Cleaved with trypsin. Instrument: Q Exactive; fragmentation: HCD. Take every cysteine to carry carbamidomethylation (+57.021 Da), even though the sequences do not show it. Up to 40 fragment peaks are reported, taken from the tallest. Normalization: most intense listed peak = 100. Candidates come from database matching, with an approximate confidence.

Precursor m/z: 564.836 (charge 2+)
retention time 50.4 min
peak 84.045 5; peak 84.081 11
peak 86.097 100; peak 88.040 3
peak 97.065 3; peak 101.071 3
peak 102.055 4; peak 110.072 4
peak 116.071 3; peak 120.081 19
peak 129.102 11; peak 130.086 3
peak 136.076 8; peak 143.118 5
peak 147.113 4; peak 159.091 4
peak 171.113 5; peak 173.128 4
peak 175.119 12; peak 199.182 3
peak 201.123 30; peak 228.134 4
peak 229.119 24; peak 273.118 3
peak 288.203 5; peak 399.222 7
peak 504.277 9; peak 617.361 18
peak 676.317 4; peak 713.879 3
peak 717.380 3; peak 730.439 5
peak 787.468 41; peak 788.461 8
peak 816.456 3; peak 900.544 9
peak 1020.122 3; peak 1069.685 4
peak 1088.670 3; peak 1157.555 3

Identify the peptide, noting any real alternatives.
DLIGIITIDR
Certainty: 0.99
Could also be: none in contention

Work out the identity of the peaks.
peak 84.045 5 ?; peak 84.081 11 ?
peak 86.097 100 imm(L/I); peak 88.040 3 a1
peak 97.065 3 ?; peak 101.071 3 ?
peak 102.055 4 ?; peak 110.072 4 ?
peak 116.071 3 ?; peak 120.081 19 ?
peak 129.102 11 ?; peak 130.086 3 ?
peak 136.076 8 ?; peak 143.118 5 int. IG-CO
peak 147.113 4 ?; peak 159.091 4 ?
peak 171.113 5 int. IG; peak 173.128 4 ?
peak 175.119 12 y1; peak 199.182 3 ?
peak 201.123 30 a2; peak 228.134 4 ?
peak 229.119 24 b2; peak 273.118 3 y2-NH3
peak 288.203 5 ?; peak 399.222 7 b4
peak 504.277 9 y4; peak 617.361 18 y5
peak 676.317 4 ?; peak 713.879 3 ?
peak 717.380 3 ?; peak 730.439 5 y6
peak 787.468 41 y7; peak 788.461 8 ?
peak 816.456 3 ?; peak 900.544 9 y8
peak 1020.122 3 ?; peak 1069.685 4 ?
peak 1088.670 3 ?; peak 1157.555 3 ?

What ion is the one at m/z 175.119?
m/z 175.119, ion y1, the last residue (R), charge 1+.